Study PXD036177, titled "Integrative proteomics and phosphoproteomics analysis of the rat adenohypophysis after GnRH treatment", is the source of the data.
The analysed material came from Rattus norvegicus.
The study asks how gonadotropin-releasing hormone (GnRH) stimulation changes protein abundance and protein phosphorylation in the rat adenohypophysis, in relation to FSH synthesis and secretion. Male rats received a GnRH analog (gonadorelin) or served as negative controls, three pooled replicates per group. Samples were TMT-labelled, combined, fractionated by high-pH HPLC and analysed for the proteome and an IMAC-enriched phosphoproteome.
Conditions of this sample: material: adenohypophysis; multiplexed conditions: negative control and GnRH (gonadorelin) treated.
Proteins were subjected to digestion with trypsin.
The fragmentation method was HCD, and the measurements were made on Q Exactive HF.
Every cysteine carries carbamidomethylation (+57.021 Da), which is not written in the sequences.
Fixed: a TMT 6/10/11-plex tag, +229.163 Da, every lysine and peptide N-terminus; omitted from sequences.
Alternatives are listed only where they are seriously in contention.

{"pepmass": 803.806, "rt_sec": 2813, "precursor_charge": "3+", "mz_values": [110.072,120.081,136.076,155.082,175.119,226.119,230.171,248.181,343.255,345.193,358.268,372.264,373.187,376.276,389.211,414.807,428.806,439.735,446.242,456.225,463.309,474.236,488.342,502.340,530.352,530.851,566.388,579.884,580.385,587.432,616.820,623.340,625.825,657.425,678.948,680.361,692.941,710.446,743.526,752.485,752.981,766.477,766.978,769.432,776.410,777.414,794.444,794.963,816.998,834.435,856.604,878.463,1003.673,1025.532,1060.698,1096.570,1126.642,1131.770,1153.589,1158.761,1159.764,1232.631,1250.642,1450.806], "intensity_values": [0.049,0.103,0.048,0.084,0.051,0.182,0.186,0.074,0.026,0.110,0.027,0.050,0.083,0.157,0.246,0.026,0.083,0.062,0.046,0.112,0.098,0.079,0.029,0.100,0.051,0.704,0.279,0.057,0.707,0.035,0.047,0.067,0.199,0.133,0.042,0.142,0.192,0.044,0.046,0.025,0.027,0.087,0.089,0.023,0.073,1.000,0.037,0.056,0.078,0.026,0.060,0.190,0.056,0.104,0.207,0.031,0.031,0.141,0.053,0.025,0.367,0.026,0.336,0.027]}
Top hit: KGVLFGVPGAFTPGCSK
Confidence: 99%
Mods: only the fixed ones | Theoretical neutral mass: 2408.3859 Da | Cleavages seen: 15 of 16 | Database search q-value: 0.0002 | Species: Rattus norvegicus | Measured neutral mass: 2408.396 Da
Annotation: 777.414 y5; 580.385 b7^2; 530.851 b6^2; 1159.764 b7; 1250.642 y10; 389.211 y5^2; 1060.698 b6; 625.825 y10^2; 692.941 b10^2; 878.463 y6; 230.171 tag ion; 226.119 PGA internal; 376.276 y1; 680.361 y4; 1131.770 a7; 657.425 b9^2; 1025.532 y7; 120.081 immonium F; 502.340 b5^2; 463.309 y2; 766.978 b11^2 M+1; 766.477 b11^2; 155.082 PG internal; 428.806 b4^2; 373.187 PGAF internal; 474.236 PGAFT internal; 816.998 b12^2; 623.340 y3; 439.735 y6^2; 856.604 b4; 1003.673 b5; 1153.589 y9; 372.264 b3^2; 616.820 y10-H2O^2; 743.526 b3; 587.432 b1; 1096.570 y8; 358.268 y1-H2O; 1232.631 y10-H2O